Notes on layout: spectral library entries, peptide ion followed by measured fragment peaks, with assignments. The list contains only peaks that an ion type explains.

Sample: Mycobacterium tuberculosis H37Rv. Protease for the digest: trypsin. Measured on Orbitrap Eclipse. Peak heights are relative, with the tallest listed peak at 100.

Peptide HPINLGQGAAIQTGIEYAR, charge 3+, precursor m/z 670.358
[136.076, 52] "Imm-Y"
[143.118, 63] "internal-LG-CO"
[171.113, 37] "internal-LG"
[175.119, 28] "y1"
[330.193, 23] "b3-H2O"
[409.221, 82] "y3"
[444.739, 25] "b9 2+"
[651.343, 21] "y5"
[708.371, 63] "y6"
[809.419, 93] "y7"
[817.427, 36] "b8"
[888.468, 32] "b9"
[920.459, 36] "y8-NH3"
[937.473, 89] "y8"
[941.500, 20] "b10-H2O"
[959.508, 100] "b10"
[1050.556, 37] "y9"
[1072.586, 19] "b11"
Posterior probability: 99%

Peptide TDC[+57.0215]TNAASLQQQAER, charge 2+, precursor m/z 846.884
[175.118, 100] "y1"
[376.127, 14] "internal-C[+57.0215]TN"
[741.361, 18] "y6-H2O"
[759.388, 25] "y6"
[872.460, 25] "y7"
[959.484, 76] "y8"
[1030.524, 85] "y9"
[1101.577, 29] "y10"
[1215.615, 30] "y11"
Posterior probability: 99%

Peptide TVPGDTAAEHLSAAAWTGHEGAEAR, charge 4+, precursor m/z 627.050
[110.071, 26] "Imm-H"
[159.092, 28] "Imm-W"
[173.129, 100] "a2"
[175.119, 25] "y1"
[201.124, 31] "b2"
[246.157, 29] "y2"
[503.259, 31] "y5"
[577.022, 56] "y23 4+"
[577.273, 67] "y23 4+ iso1"
[632.300, 29] "y6"
[707.330, 38] "y14 2+"
[736.674, 30] "y22 3+"
[737.010, 50] "y22 3+ iso1"
[763.872, 20] "y15 2+"
[769.026, 52] "y23 3+"
[769.360, 89] "y7"
[826.388, 45] "y8"
[832.403, 22] "y16 2+"
[927.429, 33] "y9"
[1113.507, 21] "y10"
Posterior probability: 99%